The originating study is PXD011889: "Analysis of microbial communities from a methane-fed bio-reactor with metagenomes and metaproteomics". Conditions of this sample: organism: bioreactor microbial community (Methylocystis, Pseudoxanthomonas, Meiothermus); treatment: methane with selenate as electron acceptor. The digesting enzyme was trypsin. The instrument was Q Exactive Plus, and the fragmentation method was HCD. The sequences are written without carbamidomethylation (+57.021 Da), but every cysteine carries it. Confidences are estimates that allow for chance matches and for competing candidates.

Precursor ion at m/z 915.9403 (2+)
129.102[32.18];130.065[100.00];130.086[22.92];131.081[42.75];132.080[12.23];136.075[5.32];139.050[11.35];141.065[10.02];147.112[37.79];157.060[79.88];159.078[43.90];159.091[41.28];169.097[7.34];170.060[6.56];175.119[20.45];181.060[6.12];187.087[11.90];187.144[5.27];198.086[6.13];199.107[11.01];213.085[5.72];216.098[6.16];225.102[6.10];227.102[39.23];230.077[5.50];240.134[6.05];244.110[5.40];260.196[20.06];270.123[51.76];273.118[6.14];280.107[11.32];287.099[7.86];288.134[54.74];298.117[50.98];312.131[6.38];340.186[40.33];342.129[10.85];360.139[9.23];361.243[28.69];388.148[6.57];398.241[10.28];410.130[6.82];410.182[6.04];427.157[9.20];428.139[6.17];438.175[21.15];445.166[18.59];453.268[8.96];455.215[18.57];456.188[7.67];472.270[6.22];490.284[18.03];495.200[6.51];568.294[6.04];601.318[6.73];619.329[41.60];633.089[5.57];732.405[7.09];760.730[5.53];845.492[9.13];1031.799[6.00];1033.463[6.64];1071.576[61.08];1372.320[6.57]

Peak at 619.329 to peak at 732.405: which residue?
With a residue mass of 113.084, leucine or isoleucine (L/I) matches the gap of 113.076.

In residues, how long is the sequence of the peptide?
Residue count: 16.

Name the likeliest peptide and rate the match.
EWGTGNDPELIEETLK
Reliability: 99%

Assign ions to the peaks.
y1 +K at 147.112; y2 +L at 260.196; y3 +T at 361.243; y4 +E at 490.284; y5 +E at 619.329; y6 +I at 732.405; y7 +L at 845.492; y9 +PE at 1071.576; y1-18 at 129.102; y1-17 at 130.086; y4-18 at 472.270; y5-18 at 601.318; b2-18 at 298.117; b4-18 at 456.188; a2 at 288.134; internal GTG-18 at 198.086; internal GTG at 216.098; internal TGN at 273.118; internal GND at 287.099; internal PEL at 340.186; internal DPE at 342.129; internal EET at 360.139; internal PELI at 453.268; internal DPEL at 455.215; W immonium at 159.091

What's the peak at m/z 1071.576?
The m/z 1071.576 peak is y9, meaning the last 9 residues (PELIEETLK), charge 1+.

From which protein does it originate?
Serine--glyoxylate aminotransferase (EHO51_12220, A0A3G8M626, Methylocystis rosea), residues 116 to 131 (not unique: other genes encoding it, 1).

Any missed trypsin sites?
The peptide contains none.

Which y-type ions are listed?
y1, y2, y3, y4, y5, y6, y7 and y9.